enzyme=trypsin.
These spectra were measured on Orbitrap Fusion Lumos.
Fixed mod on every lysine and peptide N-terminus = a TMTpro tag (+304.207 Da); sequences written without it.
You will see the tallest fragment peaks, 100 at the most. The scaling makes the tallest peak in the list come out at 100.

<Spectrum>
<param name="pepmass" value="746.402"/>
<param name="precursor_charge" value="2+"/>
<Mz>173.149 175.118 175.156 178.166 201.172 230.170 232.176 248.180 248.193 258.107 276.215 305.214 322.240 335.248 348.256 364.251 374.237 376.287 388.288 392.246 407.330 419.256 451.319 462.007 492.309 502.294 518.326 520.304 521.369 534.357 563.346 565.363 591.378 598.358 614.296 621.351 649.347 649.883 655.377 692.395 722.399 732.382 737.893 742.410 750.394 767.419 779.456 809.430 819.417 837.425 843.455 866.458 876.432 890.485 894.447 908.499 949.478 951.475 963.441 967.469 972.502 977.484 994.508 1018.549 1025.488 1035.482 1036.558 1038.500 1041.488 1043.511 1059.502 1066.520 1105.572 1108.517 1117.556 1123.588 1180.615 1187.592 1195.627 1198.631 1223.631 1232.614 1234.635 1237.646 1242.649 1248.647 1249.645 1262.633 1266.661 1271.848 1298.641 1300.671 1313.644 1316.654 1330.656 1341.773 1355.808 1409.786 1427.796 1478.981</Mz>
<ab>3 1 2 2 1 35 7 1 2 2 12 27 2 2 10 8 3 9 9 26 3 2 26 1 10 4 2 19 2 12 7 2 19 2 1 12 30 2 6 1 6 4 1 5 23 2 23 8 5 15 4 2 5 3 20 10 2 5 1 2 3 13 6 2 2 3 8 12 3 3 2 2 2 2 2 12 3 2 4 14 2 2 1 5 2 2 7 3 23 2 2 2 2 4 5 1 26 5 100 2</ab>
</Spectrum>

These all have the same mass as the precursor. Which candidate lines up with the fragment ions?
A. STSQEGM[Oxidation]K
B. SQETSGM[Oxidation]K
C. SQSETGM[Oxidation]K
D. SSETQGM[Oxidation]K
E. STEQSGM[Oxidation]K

Option B. Ion matches (b and y): 7 for A, 13 for B, 9 for C, 7 for D and 9 for E.

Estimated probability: 0.99
Peak assignments: 305.21 = whole tag, 364.25 = a(1), 392.25 = b(1), 451.32 = y(1), 492.31 = a(2), 502.29 = b(2)-H2O, 520.30 = b(2), 534.36 = y(2)-CH4SO, 591.38 = y(3)-CH4SO, 598.36 = y(2), 621.35 = a(3), 649.35 = b(3), 655.38 = y(3), 722.40 = a(4), 732.38 = b(4)-H2O, 737.89 = p-NH3++, 742.41 = y(4), 750.39 = b(4), 779.46 = y(5)-CH4SO, 809.43 = a(5), 819.42 = b(5)-H2O, 837.43 = b(5), 843.46 = y(5), 866.46 = a(6), 876.43 = b(6)-H2O, 894.45 = b(6), 908.50 = y(6)-CH4SO, 972.50 = y(6), 977.48 = b(7)-CH4SO, 1036.56 = y(7)-CH4SO, 1041.49 = b(7)